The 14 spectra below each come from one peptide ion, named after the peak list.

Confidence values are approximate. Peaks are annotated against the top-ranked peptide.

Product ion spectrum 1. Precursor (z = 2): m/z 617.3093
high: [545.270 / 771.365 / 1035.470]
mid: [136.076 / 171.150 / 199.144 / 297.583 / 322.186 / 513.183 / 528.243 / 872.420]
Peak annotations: 545.27: y5; 771.37: y7; 872.42: y8; 1035.47: y9; 199.14: b2; 528.24: y5-NH3; 171.15: a2; 136.08: Imm-Y
Best match: VVYTPEPGTDR (0.90)
Modifications: none
Molecular formula: C54H84N14O19
Intensity explained: 89%
Bonds covered: 4 of 10
Measured neutral mass: 1232.604 Da
Stretches of unproven order: P5-E6, P7-R11

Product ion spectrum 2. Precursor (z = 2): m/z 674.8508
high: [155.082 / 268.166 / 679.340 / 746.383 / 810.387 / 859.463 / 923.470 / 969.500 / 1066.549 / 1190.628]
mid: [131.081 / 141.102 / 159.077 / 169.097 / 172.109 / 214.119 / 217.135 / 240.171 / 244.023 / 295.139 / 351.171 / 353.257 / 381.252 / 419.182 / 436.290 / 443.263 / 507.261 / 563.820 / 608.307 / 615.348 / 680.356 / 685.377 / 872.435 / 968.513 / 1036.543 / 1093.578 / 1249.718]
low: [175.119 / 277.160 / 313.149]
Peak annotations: 351.17: y3; 507.26: y5; 608.31: y6; 679.34: y7; 810.39: y8; 923.47: y9; 1036.54: y10; 1093.58: y11; 1190.63: y12; 159.08: b2; 313.15: b4; 443.26: y5-CH4SO; 615.35: y7-CH4SO; 746.38: y8-CH4SO; 295.14: b4-H2O; 131.08: a2; 141.10: int. AP-CO; 155.08: int. PG; 169.10: int. AP; 268.17: int. PGI; 381.25: int. PGII
Best match: SAPGIIMATGVM[+15.9949]GK (0.99)
Modifications: oxidation on M12
Molecular formula: C57H101N15O18S2
Intensity explained: 68%
Bonds covered: 9 of 13
Measured neutral mass: 1347.687 Da
Stretches of unproven order: S1-A2, G10-V11, M12-K14

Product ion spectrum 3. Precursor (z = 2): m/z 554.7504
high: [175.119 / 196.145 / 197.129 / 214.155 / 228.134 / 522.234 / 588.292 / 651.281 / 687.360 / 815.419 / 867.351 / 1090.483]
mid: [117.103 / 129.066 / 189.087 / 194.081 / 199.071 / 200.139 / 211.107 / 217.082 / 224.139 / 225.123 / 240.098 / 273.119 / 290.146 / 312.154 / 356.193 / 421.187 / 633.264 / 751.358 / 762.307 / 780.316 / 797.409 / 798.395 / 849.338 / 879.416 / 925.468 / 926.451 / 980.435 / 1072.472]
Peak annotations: 175.12: y1; 290.15: y2; 421.19: y3; 522.23: y4; 651.28: y5; 780.32: y6; 867.35: y7; 980.44: y8; 273.12: y2-NH3; 633.26: y5-H2O; 762.31: y6-H2O; 849.34: y7-H2O; 224.14: b2-H2O; 225.12: b2-NH3; 312.15: b3-NH3; 214.16: a2; 189.09: int. SE-CO; 199.07: int. SE-H2O; 217.08: int. SE
Best match: QLSEETMDR (0.99)
Modifications: none
Molecular formula: C43H73N13O19S
Intensity explained: 51%
Bonds covered: 8 of 8
Measured neutral mass: 1107.486 Da
Stretches of unproven order: none

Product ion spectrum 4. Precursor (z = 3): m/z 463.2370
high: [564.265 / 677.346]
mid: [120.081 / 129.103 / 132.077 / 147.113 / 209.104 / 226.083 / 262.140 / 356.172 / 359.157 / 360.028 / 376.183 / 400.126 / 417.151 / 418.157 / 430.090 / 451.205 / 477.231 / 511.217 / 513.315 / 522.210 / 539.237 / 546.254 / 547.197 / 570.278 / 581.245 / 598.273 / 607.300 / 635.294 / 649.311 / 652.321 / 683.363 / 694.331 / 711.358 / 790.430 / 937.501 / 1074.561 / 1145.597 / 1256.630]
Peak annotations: 147.11: y1; 262.14: y2; 376.18: y3; 477.23: y4; 564.27: y5; 677.35: y6; 790.43: y7; 937.50: y8; 1074.56: y9; 1145.60: y10; 451.21: b4; 598.27: b5; 711.36: b6; 129.10: y1-H2O; 359.16: y3-NH3; 546.25: y5-H2O; 1256.63: y11-NH3; 226.08: b2-NH3; 581.25: b5-NH3; 694.33: b6-NH3; 570.28: a5; 683.36: a6; 209.10: int. AH; 356.17: int. AHF; 418.16: int. STND; 120.08: Imm-F
Best match: NQAHFLLSTNDK (0.99)
Modifications: none
Molecular formula: C60H94N18O20
Intensity explained: 76%
Bonds covered: 10 of 11
Measured neutral mass: 1386.689 Da
Stretches of unproven order: N1-Q2

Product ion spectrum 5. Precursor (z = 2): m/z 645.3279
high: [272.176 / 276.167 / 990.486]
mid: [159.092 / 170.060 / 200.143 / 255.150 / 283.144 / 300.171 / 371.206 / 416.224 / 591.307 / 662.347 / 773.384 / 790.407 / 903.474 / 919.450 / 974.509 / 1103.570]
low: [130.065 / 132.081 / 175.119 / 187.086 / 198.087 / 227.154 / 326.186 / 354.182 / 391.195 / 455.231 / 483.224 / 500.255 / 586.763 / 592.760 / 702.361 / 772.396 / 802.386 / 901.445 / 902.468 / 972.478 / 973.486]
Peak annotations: 175.12: y1; 276.17: y2; 391.20: y3; 591.31: y5; 662.35: y6; 790.41: y7; 919.45: y8; 990.49: y9; 1103.57: y10; 300.17: b2; 371.21: b3; 500.26: b4; 772.40: y7-H2O; 773.38: y7-NH3; 901.45: y8-H2O; 972.48: y9-H2O; 272.18: a2; 159.09: Imm-W
Best match: WLAEQATVDTR (0.99)
Modifications: none
Molecular formula: C56H88N16O19
Intensity explained: 78%
Bonds covered: 9 of 10
Source protein: Chromodomain-helicase-DNA-binding protein 7 (LOC113501251, A0A7E5WBN9)
Measured neutral mass: 1288.641 Da
Stretches of unproven order: T7-V8

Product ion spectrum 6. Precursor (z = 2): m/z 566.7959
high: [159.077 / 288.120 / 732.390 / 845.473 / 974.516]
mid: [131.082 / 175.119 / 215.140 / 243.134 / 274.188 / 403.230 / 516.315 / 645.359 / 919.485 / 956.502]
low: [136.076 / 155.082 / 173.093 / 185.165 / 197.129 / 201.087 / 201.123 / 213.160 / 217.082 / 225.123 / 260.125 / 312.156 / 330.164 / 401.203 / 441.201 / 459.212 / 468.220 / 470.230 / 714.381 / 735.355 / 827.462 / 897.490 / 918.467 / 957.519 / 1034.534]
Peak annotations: 175.12: y1; 274.19: y2; 403.23: y3; 516.32: y4; 645.36: y5; 732.39: y6; 845.47: y7; 974.52: y8; 159.08: b2; 288.12: b3; 401.20: b4; 714.38: y6-H2O; 827.46: y7-H2O; 956.50: y8-H2O; 470.23: b5-H2O; 131.08: a2; 260.13: a3; 173.09: int. AE-CO; 201.09: int. AE; 201.12: int. LS; 215.14: int. EL-CO; 217.08: int. SE; 225.12: int. EL-H2O; 243.13: int. EL; 312.16: int. ELS-H2O; 330.16: int. ELS; 459.21: int. ELSE
Best match: SAELSELEVR (0.99)
Modifications: none
Molecular formula: C47H81N13O19
Intensity explained: 93%
Bonds covered: 8 of 9
Source protein: Leucine-rich repeat-containing protein DDB_G0290503 isoform X1 (LOC113509037, A0A7E5X4E8)
Measured neutral mass: 1131.577 Da
Stretches of unproven order: S1-A2

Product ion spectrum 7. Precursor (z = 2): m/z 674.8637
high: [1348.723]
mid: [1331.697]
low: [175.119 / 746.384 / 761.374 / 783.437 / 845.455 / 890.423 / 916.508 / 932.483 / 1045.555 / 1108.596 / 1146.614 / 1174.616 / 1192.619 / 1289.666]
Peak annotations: 175.12: y1; 916.51: y8; 1192.62: y10; 746.38: b6; 845.46: b7; 932.48: b8; 1045.56: b9; 1174.62: b10; 1146.61: a10; 1348.72: parent
Best match: RFEAELVSLER (0.90)
Modifications: none
Molecular formula: C59H97N17O19
Intensity explained: 83%
Bonds covered: 7 of 10
Source protein: Serine/threonine-protein kinase 10-like (LOC113505713, A0A7E5WVK8)
Measured neutral mass: 1347.713 Da
Stretches of unproven order: F2-E3, A4-L6

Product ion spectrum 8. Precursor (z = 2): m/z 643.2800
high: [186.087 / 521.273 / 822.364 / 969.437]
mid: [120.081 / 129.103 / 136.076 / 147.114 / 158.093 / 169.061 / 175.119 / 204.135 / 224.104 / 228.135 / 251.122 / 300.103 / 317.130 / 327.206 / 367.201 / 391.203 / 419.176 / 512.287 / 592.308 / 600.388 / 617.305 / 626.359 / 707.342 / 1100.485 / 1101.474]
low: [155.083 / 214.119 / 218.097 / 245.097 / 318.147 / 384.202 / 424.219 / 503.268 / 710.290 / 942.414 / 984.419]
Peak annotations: 147.11: y1; 204.14: y2; 367.20: y3; 424.22: y4; 521.27: y5; 592.31: y6; 707.34: y7; 822.36: y8; 969.44: y9; 1100.49: y10; 186.09: b2; 317.13: b3; 129.10: y1-H2O; 169.06: b2-NH3; 300.10: b3-NH3; 158.09: a2; 155.08: int. PG; 318.15: int. PGY; 120.08: Imm-F; 136.08: Imm-Y
Best match: ANMFDDAPGYGK (0.99)
Modifications: none
Molecular formula: C56H80N14O19S
Intensity explained: 74%
Bonds covered: 10 of 11
Measured neutral mass: 1284.545 Da
Stretches of unproven order: A1-N2

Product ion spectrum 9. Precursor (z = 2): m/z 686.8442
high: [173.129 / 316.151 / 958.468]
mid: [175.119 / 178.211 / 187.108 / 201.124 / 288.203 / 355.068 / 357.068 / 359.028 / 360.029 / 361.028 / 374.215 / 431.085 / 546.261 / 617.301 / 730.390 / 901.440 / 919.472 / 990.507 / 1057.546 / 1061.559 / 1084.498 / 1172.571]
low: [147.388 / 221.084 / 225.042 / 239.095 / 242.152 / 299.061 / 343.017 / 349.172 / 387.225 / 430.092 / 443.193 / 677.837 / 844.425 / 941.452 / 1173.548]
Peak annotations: 175.12: y1; 374.22: y4; 546.26: y6; 617.30: y7; 730.39: y8; 844.43: y9; 901.44: y10; 958.47: y11; 1057.55: y12; 1172.57: y13; 201.12: b2; 316.15: b3; 941.45: y11-NH3; 173.13: a2; 677.84: parent-H2O++; 242.15: int. LAG
Best match: SLDVGGNLAGDAGAR (0.99)
Modifications: none
Molecular formula: C55H93N19O22
Intensity explained: 63%
Bonds covered: 10 of 14
Measured neutral mass: 1371.674 Da
Stretches of unproven order: S1-L2, G10-D11, A12-A14

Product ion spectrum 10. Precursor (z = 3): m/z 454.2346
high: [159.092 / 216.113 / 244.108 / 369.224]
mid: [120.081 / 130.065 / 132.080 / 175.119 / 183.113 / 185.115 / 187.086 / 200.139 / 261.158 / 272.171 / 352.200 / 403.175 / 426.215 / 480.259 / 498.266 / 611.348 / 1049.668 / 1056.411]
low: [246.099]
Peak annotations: 175.12: y1; 272.17: y2; 369.22: y3; 185.12: y3++; 498.27: y4; 611.35: y5; 352.20: y3-NH3; 480.26: y4-H2O; 403.18: b3-H2O; 261.16: int. FL; 120.08: Imm-F; 159.09: Imm-W
Best match: WSFLESLEPPR (0.99)
Modifications: none
Molecular formula: C64H93N15O18
Intensity explained: 62%
Bonds covered: 5 of 10
Source protein: Large ribosomal subunit protein mL45 (LOC113502049, A0A7E5WFN2)
Measured neutral mass: 1359.682 Da
Stretches of unproven order: W1-S6

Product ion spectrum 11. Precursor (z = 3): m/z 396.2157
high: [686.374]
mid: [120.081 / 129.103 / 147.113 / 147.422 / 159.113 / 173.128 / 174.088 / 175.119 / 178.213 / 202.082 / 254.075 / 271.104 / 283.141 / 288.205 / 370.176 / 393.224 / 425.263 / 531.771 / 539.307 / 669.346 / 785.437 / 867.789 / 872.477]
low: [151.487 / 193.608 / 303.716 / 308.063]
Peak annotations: 175.12: y1; 288.21: y2; 425.26: y3; 539.31: y4; 686.37: y5; 785.44: y6; 393.22: y6++; 872.48: y7; 669.35: y5-NH3; 173.13: a2; 174.09: int. SN-CO; 202.08: int. SN; 120.08: Imm-F
Best match: LSNSVFNHLR (0.99)
Modifications: none
Molecular formula: C52H83N17O15
Intensity explained: 70%
Bonds covered: 7 of 9
Measured neutral mass: 1185.625 Da
Stretches of unproven order: L1-N3

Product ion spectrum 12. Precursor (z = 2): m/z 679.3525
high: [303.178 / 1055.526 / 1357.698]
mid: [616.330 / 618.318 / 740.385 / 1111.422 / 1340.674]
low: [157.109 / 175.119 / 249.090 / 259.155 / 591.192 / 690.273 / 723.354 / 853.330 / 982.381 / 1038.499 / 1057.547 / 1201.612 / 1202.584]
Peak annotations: 175.12: y1; 303.18: y2; 618.32: y5; 740.39: b6; 1055.53: b9; 157.11: y1-H2O; 723.35: b6-NH3; 1038.50: b9-NH3; 1357.70: parent
Best match: RFHIADVTDQR (0.90)
Modifications: none
Molecular formula: C58H92N20O18
Intensity explained: 83%
Bonds covered: 3 of 10
Source protein: Sortilin-related receptor (LOC113495973, A0A7E5VR08)
Measured neutral mass: 1356.690 Da
Stretches of unproven order: R1-D6, V7-D9

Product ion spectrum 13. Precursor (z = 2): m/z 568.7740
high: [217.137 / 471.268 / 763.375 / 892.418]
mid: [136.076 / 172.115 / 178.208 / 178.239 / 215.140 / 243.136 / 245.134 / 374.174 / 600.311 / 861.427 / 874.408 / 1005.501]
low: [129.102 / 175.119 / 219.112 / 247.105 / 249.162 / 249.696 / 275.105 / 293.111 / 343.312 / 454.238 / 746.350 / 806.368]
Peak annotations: 175.12: y1; 471.27: y4; 600.31: y5; 763.38: y6; 892.42: y7; 1005.50: y8; 245.13: b2; 374.17: b3; 454.24: y4-NH3; 746.35: y6-NH3; 874.41: y7-H2O; 217.14: a2; 215.14: int. LE-CO; 243.14: int. LE; 275.11: int. EY-H2O; 293.11: int. EY; 136.08: Imm-Y
Best match: MLEYEPAQR (0.99)
Modifications: none
Molecular formula: C49H77N13O16S
Intensity explained: 87%
Bonds covered: 6 of 8
Source protein: Serine/threonine-protein kinase ppk5 isoform X1 (LOC113492627, A0A7E5VCG7)
Measured neutral mass: 1135.533 Da
Stretches of unproven order: P6-Q8

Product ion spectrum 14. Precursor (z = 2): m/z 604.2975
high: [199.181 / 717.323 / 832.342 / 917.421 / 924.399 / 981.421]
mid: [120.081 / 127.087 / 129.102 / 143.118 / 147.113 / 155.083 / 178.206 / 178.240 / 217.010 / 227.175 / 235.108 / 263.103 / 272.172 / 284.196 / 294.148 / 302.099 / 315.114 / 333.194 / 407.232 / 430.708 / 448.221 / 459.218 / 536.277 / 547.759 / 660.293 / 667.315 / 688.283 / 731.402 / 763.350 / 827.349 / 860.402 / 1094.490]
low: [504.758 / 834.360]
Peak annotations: 147.11: y1; 294.15: y2; 407.23: y3; 536.28: y4; 667.32: y5; 827.35: y6; 924.40: y7; 981.42: y8; 547.76: y9++; 227.18: b2; 284.20: b3; 129.10: y1-H2O; 763.35: y6-CH4SO; 860.40: y7-CH4SO; 917.42: y8-CH4SO; 199.18: a2; 127.09: int. GP-CO; 155.08: int. GP; 315.11: int. GPC[+57.0215]
Best match: LLGPC[+57.0215]MEIM[+15.9949]K (0.99)
Modifications: carbamidomethylation on C5 and oxidation on M9
Molecular formula: C51H90N12O15S3
Intensity explained: 62%
Bonds covered: 9 of 9
Measured neutral mass: 1206.580 Da
Stretches of unproven order: none

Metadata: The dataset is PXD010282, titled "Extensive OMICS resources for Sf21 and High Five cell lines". The study's record names Spodoptera frugiperda and Trichoplusia ni. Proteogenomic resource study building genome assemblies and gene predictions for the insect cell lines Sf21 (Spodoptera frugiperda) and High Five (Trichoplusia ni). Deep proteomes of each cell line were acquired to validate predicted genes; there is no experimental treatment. The proteins were cleaved with trypsin. Fragment m/z values are singly charged equivalents where a charge could be assigned, and as recorded otherwise.